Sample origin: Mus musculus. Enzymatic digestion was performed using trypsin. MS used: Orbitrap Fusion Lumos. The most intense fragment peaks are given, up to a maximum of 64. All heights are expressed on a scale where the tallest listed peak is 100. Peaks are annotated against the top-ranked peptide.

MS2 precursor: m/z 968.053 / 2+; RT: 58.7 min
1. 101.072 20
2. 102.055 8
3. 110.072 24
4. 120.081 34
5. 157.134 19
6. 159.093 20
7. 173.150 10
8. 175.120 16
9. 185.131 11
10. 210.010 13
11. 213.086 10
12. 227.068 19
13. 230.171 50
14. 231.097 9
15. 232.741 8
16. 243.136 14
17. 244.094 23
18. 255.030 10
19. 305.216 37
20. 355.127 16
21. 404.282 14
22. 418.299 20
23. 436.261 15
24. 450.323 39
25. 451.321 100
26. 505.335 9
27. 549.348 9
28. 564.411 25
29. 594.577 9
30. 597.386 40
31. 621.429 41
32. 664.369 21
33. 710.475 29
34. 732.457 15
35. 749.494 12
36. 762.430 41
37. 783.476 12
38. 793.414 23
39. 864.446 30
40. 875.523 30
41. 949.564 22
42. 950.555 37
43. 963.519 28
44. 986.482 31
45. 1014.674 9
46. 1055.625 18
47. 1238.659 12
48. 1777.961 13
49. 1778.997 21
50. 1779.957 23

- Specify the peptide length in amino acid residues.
  Number of residues: 11.

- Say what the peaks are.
  immonium Q 101.072
immonium E 102.055
immonium F 120.081
tag ion 305.216
b1 436.261
y1 451.321
b2 549.348
b3 664.369
b4 793.414
b5 864.446
b6 963.519
b8 1238.659

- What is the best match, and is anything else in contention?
  #1 (tmtpro)-MLDEAVFQVFK(tmtpro) (confidence 99%)

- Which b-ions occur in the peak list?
  b1, b2, b3, b4, b5, b6 and b8.